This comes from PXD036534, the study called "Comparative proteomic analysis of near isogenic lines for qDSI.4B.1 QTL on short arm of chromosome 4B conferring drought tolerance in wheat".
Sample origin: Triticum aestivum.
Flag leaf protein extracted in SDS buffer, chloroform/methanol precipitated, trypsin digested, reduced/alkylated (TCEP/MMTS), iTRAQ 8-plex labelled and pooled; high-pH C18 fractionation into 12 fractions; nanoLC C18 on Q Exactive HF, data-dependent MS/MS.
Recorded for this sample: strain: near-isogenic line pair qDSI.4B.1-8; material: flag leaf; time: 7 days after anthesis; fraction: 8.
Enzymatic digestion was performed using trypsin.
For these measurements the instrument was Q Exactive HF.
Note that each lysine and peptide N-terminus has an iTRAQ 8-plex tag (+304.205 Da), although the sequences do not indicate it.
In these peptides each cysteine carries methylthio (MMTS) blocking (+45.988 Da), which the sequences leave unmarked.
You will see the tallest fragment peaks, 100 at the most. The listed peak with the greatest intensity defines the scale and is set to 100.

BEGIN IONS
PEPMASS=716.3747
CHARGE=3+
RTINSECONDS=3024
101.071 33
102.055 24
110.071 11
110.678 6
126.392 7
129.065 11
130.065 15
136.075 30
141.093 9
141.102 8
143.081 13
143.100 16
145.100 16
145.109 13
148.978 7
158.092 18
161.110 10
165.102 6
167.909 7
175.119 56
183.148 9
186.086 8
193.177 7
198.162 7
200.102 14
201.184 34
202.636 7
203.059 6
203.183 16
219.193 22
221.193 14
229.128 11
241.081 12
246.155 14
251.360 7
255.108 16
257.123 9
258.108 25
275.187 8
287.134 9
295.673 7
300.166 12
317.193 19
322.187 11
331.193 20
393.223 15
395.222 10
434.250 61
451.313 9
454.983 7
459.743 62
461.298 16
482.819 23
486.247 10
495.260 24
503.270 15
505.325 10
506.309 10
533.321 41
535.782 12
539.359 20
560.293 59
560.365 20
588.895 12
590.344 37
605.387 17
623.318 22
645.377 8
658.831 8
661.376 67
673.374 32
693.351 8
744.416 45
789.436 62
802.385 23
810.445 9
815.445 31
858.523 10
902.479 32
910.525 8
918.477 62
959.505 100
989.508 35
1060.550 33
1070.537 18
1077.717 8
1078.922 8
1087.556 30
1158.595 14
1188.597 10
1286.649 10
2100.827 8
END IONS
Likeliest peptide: EVGAQEAAQGSAALGWAAR
Estimated probability: 99%
Could also be: none close
Mods: only the fixed ones
Chemical formula: C85[13C]7H147N28[15N]O30
Cleavages seen: 18 of 18
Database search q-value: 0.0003
Source protein: cinnamyl-alcohol dehydrogenase (LOC123111914, A0A3B6LKD9)
Precursor neutral mass: 2146.102 Da
Peak identities: 959.505 (y(10)) | 661.376 (b(4)) | 789.436 (b(5)) | 918.477 (b(6)) | 434.250 (b(1)) | 560.293 (y(5)) | 175.119 (y(1)) | 744.416 (y(7)) | 533.321 (b(2)) | 590.344 (b(3)) | 989.508 (b(7)) | 101.071 (imm(Q)) | 1060.550 (b(8)) | 902.479 (y(9)) | 673.374 (y(6)) | 815.445 (y(8)) | 1087.556 (y(11)) | 258.108 (int. QE) | 102.055 (imm(E)) | 317.193 (y(3)) | 158.092 (y(1)-17) | 1070.537 (y(11)-17) | 503.270 (y(4)) | 246.155 (y(2)) | 200.102 (int. AQ) | 1158.595 (y(12)) | 143.081 (int. AA) | 300.166 (y(3)-17) | 129.065 (int. GA) | 229.128 (y(2)-17) | 505.325 (a(2)) | 1188.597 (b(9)) | 486.247 (y(4)-17) | 287.134 (int. GSAA) | 257.123 (int. GAQ) | 186.086 (int. QG)